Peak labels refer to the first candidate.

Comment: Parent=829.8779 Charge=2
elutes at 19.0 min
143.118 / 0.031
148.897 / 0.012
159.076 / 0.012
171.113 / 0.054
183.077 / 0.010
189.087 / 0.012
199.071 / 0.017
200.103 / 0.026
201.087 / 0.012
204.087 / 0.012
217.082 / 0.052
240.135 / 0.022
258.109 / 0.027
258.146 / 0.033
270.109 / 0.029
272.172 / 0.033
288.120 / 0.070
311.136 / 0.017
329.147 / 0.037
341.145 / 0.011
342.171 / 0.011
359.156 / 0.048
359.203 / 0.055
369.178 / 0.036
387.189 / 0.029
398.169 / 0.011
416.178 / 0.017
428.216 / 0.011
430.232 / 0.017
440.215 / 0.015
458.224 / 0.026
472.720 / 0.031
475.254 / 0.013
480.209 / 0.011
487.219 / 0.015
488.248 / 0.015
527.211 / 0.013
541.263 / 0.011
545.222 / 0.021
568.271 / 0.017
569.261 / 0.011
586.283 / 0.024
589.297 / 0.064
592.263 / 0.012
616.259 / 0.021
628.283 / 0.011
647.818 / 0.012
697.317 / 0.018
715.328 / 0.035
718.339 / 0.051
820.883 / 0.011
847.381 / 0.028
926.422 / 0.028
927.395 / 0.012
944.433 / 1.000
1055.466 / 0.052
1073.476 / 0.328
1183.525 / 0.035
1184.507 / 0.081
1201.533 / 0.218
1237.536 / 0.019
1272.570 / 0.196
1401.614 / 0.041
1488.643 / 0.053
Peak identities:
y(8): 944.433
y(9): 1073.476
y(10): 1201.533
y(11): 1272.570
y(10)-NH3: 1184.507
int. ASE: 288.120
y(5): 589.297
y(3): 359.203
b(2): 171.113
y(13): 1488.643
int. SE: 217.082
y(9)-H2O: 1055.466
y(6): 718.339
int. ASEA: 359.156
y(12): 1401.614
int. EAQ: 329.147
b(4)-H2O: 369.178
y(10)-H2O: 1183.525
b(7): 715.328
b(3): 258.146
y(2): 272.172
a(2): 143.118
y(8)²⁺: 472.720
b(4): 387.189
int. ASE-H2O: 270.109
y(7): 847.381
y(8)-H2O: 926.422
int. QE: 258.109
b(5): 458.224
int. AQ: 200.103
b(6): 586.283
b(3)-H2O: 240.135
b(7)-H2O: 697.317
a(5): 430.232
b(6)-H2O: 568.271
int. EAQ-H2O: 311.136
int. SEAQ: 416.178
int. SE-H2O: 199.071
b(5)-H2O: 440.215
y(4): 488.248
int. SE-CO: 189.087
y(10)-H2O²⁺: 592.263
int. AS: 159.076
int. EA: 201.087
b(6)-NH3: 569.261
p-H2O²⁺: 820.883
y(11)-NH3²⁺: 628.283
int. EA-H2O: 183.077
First choice: VASEAQEPEETESPR
How sure: 99%
Modified residues: none; Formula: C67H107N19O30; Calculated monoisotopic mass: 1657.7431 Da; Protein: Uncharacterized protein (TGME49_239400, A0A125YXW8); Protein positions: 1099-1113; Observed mass: 1657.741 Da

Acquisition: The sample comes from Toxoplasma gondii ME49. Sample details: strain: ME49; extract: in-gel tryptic digest. Proteins were subjected to digestion with trypsin. Source instrument: Orbitrap Eclipse.